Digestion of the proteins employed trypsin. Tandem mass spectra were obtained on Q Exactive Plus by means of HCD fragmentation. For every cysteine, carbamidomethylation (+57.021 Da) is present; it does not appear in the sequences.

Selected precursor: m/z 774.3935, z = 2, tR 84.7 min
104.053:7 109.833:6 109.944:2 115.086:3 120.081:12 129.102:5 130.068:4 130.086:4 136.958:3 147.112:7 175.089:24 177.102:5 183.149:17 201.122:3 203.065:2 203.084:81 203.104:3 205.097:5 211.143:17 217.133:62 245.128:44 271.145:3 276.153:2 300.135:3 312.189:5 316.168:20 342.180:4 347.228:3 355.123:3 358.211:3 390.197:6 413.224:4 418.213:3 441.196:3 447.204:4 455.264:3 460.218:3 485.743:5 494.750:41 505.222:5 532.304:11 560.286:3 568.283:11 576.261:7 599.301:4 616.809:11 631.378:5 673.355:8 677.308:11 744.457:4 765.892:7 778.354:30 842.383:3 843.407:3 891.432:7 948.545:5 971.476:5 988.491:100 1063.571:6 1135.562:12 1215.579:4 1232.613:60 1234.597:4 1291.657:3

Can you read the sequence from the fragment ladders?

The precursor is at m/z 774.3935, its charge is 2+, and its neutral mass is 1546.772 Da.

From the C-terminus, the y series, with water plus one proton (19.018) as its origin:
y1 147.112: +128.094 = K
y2 276.153: +129.041 = E
y3 390.197: +114.044 = N
y4 505.222: +115.025 = D
y5 576.261: +71.039 = A
y6 677.308: +101.047 = T
y7 778.354: +101.046 = T
y8 891.432: +113.078 = L/I
y9 988.491: +97.059 = P
y10 1135.562: +147.071 = F
y11 1232.613: +97.051 = P
MH+ minus the last y ion: 315.17 = a stretch of undetermined residues

Start at 1.007 (a proton) and follow the b series from the N-terminus:
b2 203.084: +202.077 = a gap, perhaps A + M, or D + S, or T + T
b3 316.168: +113.084 = L/I
b4 413.224: +97.056 = P
b5 560.286: +147.062 = F

That gives [202.077 Da]LPFPLTTADNEK; these steps do not settle the rest. Mass does not tell L from I, so L stands for either.

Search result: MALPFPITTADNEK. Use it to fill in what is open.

MA weighs 202.078, for the gap of 202.077.
Calculated mass 1546.770 Da; observed 1546.772 Da.

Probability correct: 99%
Labelled peaks:
imm. M 104.053
imm. F 120.081
y1-H2O 129.102
y1-NH3 130.086
y1 147.112
a2 175.089
int LP-CO 183.149
b2 203.084
int TT 203.104
int LP 211.143
int PF-CO 217.133
int PF 245.128
y2 276.153
int PIT 312.189
b3 316.168
int PFP 342.180
int LPF 358.211
y3 390.197
b4 413.224
int LPFP 455.264
y9-H2O^2 485.743
y9^2 494.750
y4 505.222
b5 560.286
y10^2 568.283
y5 576.261
int PITTAD 599.301
y11^2 616.809
y12^2 673.355
y6 677.308
y7 778.354
y8 891.432
y9 988.491
y10 1135.562
y11-NH3 1215.579
y11 1232.613
Probably co-isolated: QEDIDGFLVGGASLK, 2+, precursor 774.90. Ions: y3 347.228, y6 532.304, y7 631.378, y8 744.457, y10 948.545, y11 1063.571